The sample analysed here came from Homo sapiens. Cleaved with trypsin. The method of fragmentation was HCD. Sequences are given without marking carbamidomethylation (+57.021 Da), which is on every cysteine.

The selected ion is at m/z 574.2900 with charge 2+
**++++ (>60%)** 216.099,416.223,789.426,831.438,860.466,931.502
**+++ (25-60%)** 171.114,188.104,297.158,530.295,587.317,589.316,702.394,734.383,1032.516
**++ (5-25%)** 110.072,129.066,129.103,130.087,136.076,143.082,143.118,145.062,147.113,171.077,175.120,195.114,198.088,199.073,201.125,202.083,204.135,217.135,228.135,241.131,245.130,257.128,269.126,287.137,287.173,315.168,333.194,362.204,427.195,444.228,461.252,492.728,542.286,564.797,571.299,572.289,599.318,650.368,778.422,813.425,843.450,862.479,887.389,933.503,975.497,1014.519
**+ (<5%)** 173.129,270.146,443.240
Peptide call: NTAASLQQWK with an M+1 precursor
Confidence: highly likely
Mods: none | Monoisotopic mass: 1145.5829 Da | Backbone bonds with an ion: 8 of 9 | Protein: Survival motor neuron protein (SMN1, Q16637) | Position in protein: 84-93 | Residues the ladder does not order: N1-T2
Ions assigned:
mz,ion
129.103,y1-H2O
130.087,y1-NH3
143.082,int(AA)
147.113,y1
173.129,int(SL-CO)
188.104,a2
198.088,b2-H2O
199.073,b2-NH3
201.125,int(SL)
216.099,b2
269.126,b3-H2O
287.137,b3
333.194,y2
427.195,b5-H2O
443.240,y3-H2O
444.228,y3-NH3
461.252,y3
564.797,parent-H2O++
571.299,y4-H2O
572.289,y4-NH3
589.316,y4
702.394,y5
789.426,y6
860.466,y7
931.502,y8